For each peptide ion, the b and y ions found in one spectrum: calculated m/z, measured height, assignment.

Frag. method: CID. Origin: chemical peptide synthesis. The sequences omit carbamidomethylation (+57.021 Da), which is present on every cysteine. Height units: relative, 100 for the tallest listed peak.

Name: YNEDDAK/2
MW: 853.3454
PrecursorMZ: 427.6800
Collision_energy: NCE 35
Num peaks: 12
147.113 7 y_1
218.150 50 y_2
278.114 49 b_2
333.177 7 y_3
346.148 4 y_6(2+)
407.156 11 b_3
448.204 16 y_4
522.183 5 b_4
577.246 100 y_5
637.210 49 b_5
691.289 32 y_6
708.247 1 b_6

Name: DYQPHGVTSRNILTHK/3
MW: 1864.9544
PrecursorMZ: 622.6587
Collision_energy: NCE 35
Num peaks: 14
279.098 5 b_2
407.156 3 b_3
535.309 2 y_9(2+)
571.273 2 b_10(2+)
584.844 15 y_10(2+)
611.388 12 y_5
613.354 5 y_11(2+)
681.884 6 y_12(2+)
730.410 100 y_13(2+)
741.378 1 b_13(2+)
791.902 3 b_14(2+)
794.439 8 y_14(2+)
797.358 1 b_7
860.432 6 b_15(2+)

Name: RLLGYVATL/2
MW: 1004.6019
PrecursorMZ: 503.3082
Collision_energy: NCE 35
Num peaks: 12
233.150 30 y_2
270.192 1 b_2
304.187 9 y_3
383.277 3 b_3
387.237 9 b_7(2+)
403.255 10 y_4
437.761 100 b_8(2+)
603.361 18 b_5
623.340 2 y_6
702.430 23 b_6
773.467 53 b_7
874.515 17 b_8

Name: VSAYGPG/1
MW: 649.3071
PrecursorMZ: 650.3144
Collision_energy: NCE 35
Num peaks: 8
230.114 10 y_3
258.145 6 b_3
393.177 74 y_4
421.208 32 b_4
464.214 16 y_5
478.230 100 b_5
551.246 5 y_6
575.282 4 b_6

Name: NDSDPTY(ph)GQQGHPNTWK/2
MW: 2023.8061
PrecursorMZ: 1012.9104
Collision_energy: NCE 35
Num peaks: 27
434.240 4 y_3
548.283 1 y_4
630.237 2 b_6
645.336 32 y_5
698.296 4 y_11(2+)
748.820 7 y_12(2+)
782.394 3 y_6
797.346 100 y_13(2+)
839.416 10 y_7
846.818 1 b_15(2+)
854.859 11 y_14(2+)
873.266 9 b_7
898.375 33 y_15(2+)
930.288 2 b_8
939.858 6 b_16(2+)
955.889 9 y_16(2+)
967.474 5 y_8
1058.346 3 b_9
1095.533 1 y_9
1152.554 26 y_10
1186.405 3 b_10
1243.426 2 b_11
1380.485 18 b_12
1395.584 2 y_11
1496.632 1 y_12
1591.581 1 b_14
1593.685 3 y_13

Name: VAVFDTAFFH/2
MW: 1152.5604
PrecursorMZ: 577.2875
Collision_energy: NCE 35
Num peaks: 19
171.113 8 b_2
270.181 23 b_3
303.145 5 y_2
417.250 9 b_4
442.701 3 y_7(2+)
450.214 25 y_3
492.235 46 y_8(2+)
521.251 15 y_4
527.753 6 y_9(2+)
532.277 13 b_5
622.298 24 y_5
633.324 6 b_6
704.361 13 b_7
737.325 63 y_6
851.430 5 b_8
884.394 100 y_7
983.462 63 y_8
998.498 4 b_9
1054.499 8 y_9

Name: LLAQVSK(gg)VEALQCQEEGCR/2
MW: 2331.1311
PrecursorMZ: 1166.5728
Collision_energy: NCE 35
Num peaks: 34
392.171 5 y_3
426.271 3 b_4
521.214 17 y_4
525.340 10 b_5
633.874 1 b_11(2+)
650.256 14 y_5
739.822 2 y_12(2+)
778.315 11 y_6
854.509 16 b_7
860.891 1 y_13(2+)
904.407 4 y_14(2+)
938.345 53 y_7
953.578 33 b_8
999.502 1 b_17(2+)
1017.970 5 y_16(2+)
1053.489 26 y_17(2+)
1066.404 89 y_8
1082.620 28 b_9
1110.031 42 y_18(2+)
1153.658 14 b_10
1179.488 52 y_9
1250.525 71 y_10
1266.742 50 b_11
1379.568 100 y_11
1394.800 17 b_12
1478.636 51 y_12
1554.831 8 b_13
1682.889 10 b_14
1720.774 19 y_13
1807.806 35 y_14
1811.932 8 b_15
1906.875 6 y_15
1940.975 8 b_16
1997.996 1 b_17

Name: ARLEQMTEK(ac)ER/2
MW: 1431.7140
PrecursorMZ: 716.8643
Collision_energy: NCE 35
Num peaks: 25
228.146 11 b_2
299.669 8 b_5(2+)
304.162 7 y_2
341.230 6 b_3
352.682 2 y_5(2+)
365.189 1 b_6(2+)
470.272 58 b_4
474.267 72 y_3
482.232 1 y_7(2+)
546.753 2 y_8(2+)
565.287 3 b_9(2+)
598.331 20 b_5
603.310 24 y_4
629.808 3 b_10(2+)
681.346 10 y_10(2+)
704.357 57 y_5
729.371 18 b_6
830.419 18 b_7
835.398 60 y_6
959.461 99 b_8
963.456 100 y_7
1092.499 42 y_8
1129.567 36 b_9
1205.583 74 y_9
1258.610 78 b_10

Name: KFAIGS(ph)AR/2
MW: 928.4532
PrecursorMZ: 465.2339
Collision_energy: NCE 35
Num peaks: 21
175.119 28 y_1
230.650 13 b_4(2+)
235.592 5 y_4(2+)
246.156 71 y_2
259.160 7 b_5(2+)
276.171 36 b_2
292.134 1 y_5(2+)
327.652 5 y_6(2+)
342.659 6 b_6(2+)
347.208 24 b_3
378.178 37 b_7(2+)
401.186 46 y_7(2+)
413.154 13 y_3
460.292 12 b_4
470.176 2 y_4
517.313 10 b_5
583.260 31 y_5
654.297 60 y_6
684.312 12 b_6
755.349 11 b_7
801.365 100 y_7

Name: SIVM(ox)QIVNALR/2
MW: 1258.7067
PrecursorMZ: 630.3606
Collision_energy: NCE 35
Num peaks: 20
201.123 4 b_2
288.203 10 y_2
300.192 6 b_3
359.240 13 y_3
447.227 8 b_4
473.283 43 y_4
480.768 25 y_8(2+)
530.303 100 y_9(2+)
572.352 52 y_5
575.286 8 b_5
586.845 2 y_10(2+)
685.436 21 y_6
688.370 19 b_6
787.438 15 b_7
813.494 31 y_7
901.481 6 b_8
960.530 23 y_8
972.518 9 b_9
1059.598 9 y_9
1085.602 10 b_10

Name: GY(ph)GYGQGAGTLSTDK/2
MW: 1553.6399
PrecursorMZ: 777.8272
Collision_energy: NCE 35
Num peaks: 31
262.140 4 y_2
301.058 15 b_2
358.080 22 b_3
363.187 8 y_3
396.709 3 y_8(2+)
450.219 34 y_4
489.249 2 y_10(2+)
517.759 6 y_11(2+)
521.143 22 b_4
563.304 17 y_5
578.165 10 b_5
599.291 1 y_12(2+)
627.802 13 y_13(2+)
664.351 11 y_6
706.223 27 b_6
721.373 60 y_7
749.317 7 y_14(2+)
763.245 8 b_7
792.410 14 y_8
834.282 14 b_8
849.431 100 y_9
891.303 3 b_9
977.490 15 y_10
992.351 3 b_10
1034.511 80 y_11
1105.435 14 b_11
1192.467 4 b_12
1197.575 15 y_12
1254.596 23 y_13
1293.515 3 b_13
1408.542 10 b_14

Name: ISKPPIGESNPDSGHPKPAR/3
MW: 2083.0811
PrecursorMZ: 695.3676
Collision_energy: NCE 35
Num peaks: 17
329.218 2 b_3
343.209 1 y_3
425.238 8 y_8(2+)
426.271 2 b_4
531.278 2 y_10(2+)
568.357 8 y_5
588.299 2 y_11(2+)
631.815 3 y_12(2+)
636.408 1 b_6
724.847 5 y_14(2+)
758.873 5 b_15(2+)
781.390 1 y_15(2+)
829.916 12 y_16(2+)
849.469 3 y_8
878.442 100 y_17(2+)
942.490 2 y_18(2+)
1235.627 2 b_12

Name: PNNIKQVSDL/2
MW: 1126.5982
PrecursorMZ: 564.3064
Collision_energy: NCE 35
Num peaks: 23
212.103 12 b_2
247.129 11 y_2
284.166 1 b_5(2+)
326.146 17 b_3
334.161 10 y_3
348.195 1 b_6(2+)
397.730 2 b_7(2+)
401.737 2 y_7(2+)
433.229 11 y_4
439.230 28 b_4
441.246 9 b_8(2+)
458.759 5 y_8(2+)
498.759 100 b_9(2+)
515.780 4 y_9(2+)
567.325 1 b_5
689.383 40 y_6
695.383 11 b_6
794.452 44 b_7
802.467 15 y_7
881.484 16 b_8
916.510 23 y_8
996.511 4 b_9
1030.553 7 y_9